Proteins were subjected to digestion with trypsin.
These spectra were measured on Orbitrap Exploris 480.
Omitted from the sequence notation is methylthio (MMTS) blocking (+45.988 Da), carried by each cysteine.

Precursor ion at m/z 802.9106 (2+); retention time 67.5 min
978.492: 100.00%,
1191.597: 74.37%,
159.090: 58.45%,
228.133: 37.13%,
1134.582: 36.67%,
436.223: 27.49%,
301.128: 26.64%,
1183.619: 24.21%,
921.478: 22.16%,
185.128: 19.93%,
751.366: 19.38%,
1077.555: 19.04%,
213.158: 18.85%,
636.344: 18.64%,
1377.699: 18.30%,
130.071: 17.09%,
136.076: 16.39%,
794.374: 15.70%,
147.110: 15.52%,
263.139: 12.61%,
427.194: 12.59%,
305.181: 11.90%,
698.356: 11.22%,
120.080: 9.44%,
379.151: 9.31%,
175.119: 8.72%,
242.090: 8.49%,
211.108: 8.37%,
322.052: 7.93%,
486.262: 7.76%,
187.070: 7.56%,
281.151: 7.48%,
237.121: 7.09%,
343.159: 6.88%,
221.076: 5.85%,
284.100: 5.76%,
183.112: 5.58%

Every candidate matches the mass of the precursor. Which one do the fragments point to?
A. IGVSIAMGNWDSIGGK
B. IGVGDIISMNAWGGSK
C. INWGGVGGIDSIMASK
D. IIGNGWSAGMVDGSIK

C; INWGGVGGIDSIMASK. Matching the b and y ions to the spectrum gives 1 for A, 1 for B, 12 for C and 1 for D.

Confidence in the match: very high
Ions assigned: 147.110 y1; 305.181 y3; 436.223 y4; 636.344 y6; 751.366 y7; 921.478 y9; 978.492 y10; 1077.555 y11; 1134.582 y12; 1191.597 y13; 1377.699 y14; 228.133 b2; 211.108 b2-NH3; 301.128 int. NW; 343.159 int. GGID; 159.090 imm. W